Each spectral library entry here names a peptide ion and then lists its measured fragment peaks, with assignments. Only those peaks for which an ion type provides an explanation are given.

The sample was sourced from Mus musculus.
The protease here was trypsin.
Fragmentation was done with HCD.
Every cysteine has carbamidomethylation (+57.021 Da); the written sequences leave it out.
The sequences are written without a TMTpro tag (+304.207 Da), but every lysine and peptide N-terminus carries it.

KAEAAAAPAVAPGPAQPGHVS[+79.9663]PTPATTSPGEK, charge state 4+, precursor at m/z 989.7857
<pre>
	110.072:59 (Imm-H)
	169.098:126 (internal AP)
	268.166:104 (internal PAV)
	297.157:52 (internal PAQ)
	305.215:81 (cleaved tag)
	323.172:65 (internal APGP)
	339.204:64 (internal APAV)
	451.231:117 (internal PGPAQ)
	451.321:268 (y1)
	469.303:116 (b3(2+))
	504.822:145 (b4(2+))
	540.341:354 (b5(2+))
	575.859:603 (b6(2+))
	580.364:50 (y2)
	611.377:999 (b7(2+))
	637.385:57 (y3)
	659.904:63 (b8(2+))
	695.423:441 (b9(2+))
	734.438:469 (y4)
	737.519:55 (b1)
	744.957:154 (b10(2+))
	780.476:139 (b11(2+))
	821.471:117 (y5)
	922.521:68 (y6)
	924.995:93 (y16-98(2+))
	1023.567:57 (y7)
	1079.673:95 (b5)
	1150.106:107 (y21-98(2+))
	1150.710:151 (b6)
	1191.658:169 (y9)
	1221.748:270 (b7)
	1389.756:80 (y11)
	1488.908:47 (b10)
	1559.942:49 (b11)
</pre>
P(correct): 95%

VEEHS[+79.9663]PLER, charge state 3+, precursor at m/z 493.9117
<pre>
	110.072:600 (Imm-H)
	158.093:38 (y1-17)
	175.120:330 (y1)
	183.150:42 (internal PL-28)
	211.145:34 (internal PL)
	249.099:38 (internal EH-18)
	267.110:56 (internal EH)
	287.136:39 (y2-17)
	304.163:86 (y2)
	305.215:83 (cleaved tag)
	340.188:36 (internal PLE)
	360.694:198 (y6-98(2+))
	376.289:97 (a1)
	391.213:54 (b4-18(2+))
	400.219:201 (b4(2+))
	404.284:313 (b1)
	409.683:65 (y6(2+))
	417.247:76 (y3)
	425.216:44 (y7-98(2+))
	434.729:260 (b5-98(2+))
	461.253:451 (parent-98(3+))
	483.256:81 (b6-98(2+))
	483.718:53 (b5(2+))
	489.737:34 (y8-98(2+))
	496.289:36 (y4-18)
	497.273:80 (y4-17)
	505.332:67 (a2)
	514.300:999 (y4)
	533.327:518 (b2)
	583.322:504 (y5-98)
	604.318:34 (b8-98(2+))
	634.375:184 (a3)
	644.360:50 (b3-18)
	662.370:748 (b3)
	720.381:257 (y6-98)
	849.424:112 (y7-98)
	978.466:246 (y8-98)
</pre>
P(correct): 99%

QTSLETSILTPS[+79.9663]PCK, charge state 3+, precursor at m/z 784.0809
<pre>
	199.108:52 (internal TP)
	215.140:77 (internal LT)
	243.134:53 (internal LE)
	265.059:283 (internal PS[+79.9663])
	305.215:134 (cleaved tag)
	354.706:483 (y3(2+))
	389.217:295 (y4-98(2+))
	433.274:281 (b1)
	437.743:387 (y5-98(2+))
	451.321:793 (y1)
	486.732:469 (y5(2+))
	534.322:175 (b2)
	537.256:81 (y6(2+))
	603.343:208 (b3-18)
	611.352:810 (y2)
	621.354:508 (b3)
	706.443:86 (a4)
	708.405:999 (y3)
	716.427:103 (b4-18)
	734.438:629 (b4)
	777.426:190 (y4-98)
	835.486:53 (a5)
	863.481:610 (b5)
	874.479:619 (y5-98)
	946.517:94 (b6-18)
	964.528:284 (b6)
	972.455:131 (y5)
	975.527:66 (y6-98)
	1023.566:72 (a7)
	1033.550:762 (b7-18)
	1051.560:577 (b7)
	1136.649:87 (a8)
	1146.634:338 (b8-18)
	1164.645:265 (b8)
	1277.730:287 (b9)
	1360.766:67 (b10-18)
	1378.776:96 (b10)
</pre>
P(correct): 99%

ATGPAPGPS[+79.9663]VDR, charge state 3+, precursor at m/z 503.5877
<pre>
	155.082:94 (internal GP)
	175.119:141 (y1)
	273.120:22 (y2-17)
	278.149:14 (y5-98(2+))
	290.147:30 (y2)
	305.215:33 (cleaved tag)
	306.659:15 (y6-98(2+))
	327.137:51 (y5(2+))
	348.257:41 (a1)
	355.186:144 (y7-98(2+))
	376.253:129 (b1)
	389.215:54 (y3)
	404.174:83 (y7(2+))
	420.225:19 (internal PAPGP)
	449.305:12 (a2)
	458.237:73 (y4-98)
	459.290:45 (b2-18)
	477.300:102 (b2)
	506.327:27 (a3)
	516.311:63 (b3-18)
	534.322:999 (b3)
	555.290:161 (y5-98)
	612.311:274 (y6-98)
	631.375:33 (b4)
	674.417:145 (a5)
	702.412:162 (b5)
	709.364:361 (y7-98)
	710.289:45 (y6)
	780.402:21 (y8-98)
	807.341:31 (y7)
</pre>
P(correct): 99%